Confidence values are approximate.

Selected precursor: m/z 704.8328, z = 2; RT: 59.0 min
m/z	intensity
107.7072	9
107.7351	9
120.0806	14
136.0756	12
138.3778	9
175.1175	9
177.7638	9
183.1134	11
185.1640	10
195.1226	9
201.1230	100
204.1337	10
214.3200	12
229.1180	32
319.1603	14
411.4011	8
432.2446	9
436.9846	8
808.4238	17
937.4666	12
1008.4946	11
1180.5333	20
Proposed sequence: DLGDAETFQLDGK (high, 99%)
Calculated monoisotopic mass: 1407.6518 Da; Error: -0.5 ppm; Intensity explained: 68%; Bonds covered: 7 of 12; Protein match: Dipeptidyl peptidase 3 (ASPBRDRAFT_44409, A0A1L9UIK4); Residues: 228-240; Species: Aspergillus brasiliensis; Precursor neutral mass: 1407.651 Da; Order taken from the database: D1-L2, G3-D4, T7-Q9, G12-K13
Fragment matches: {"120.0806": "imm. F", "201.1230": "a(2)", "204.1337": "y(2)", "229.1180": "b(2)", "319.1603": "y(3)", "432.2446": "y(4)", "808.4238": "y(7)", "937.4666": "y(8)", "1008.4946": "y(9)", "1180.5333": "y(11)"}

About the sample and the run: Taxon: Aspergillus brasiliensis CBS 101740. Sample conditions: strain: CBS 101740; material: conidia; treatment: pulsed light; dose: 1.24 J/cm2. Protease used: trypsin. Acquired on Q Exactive HF.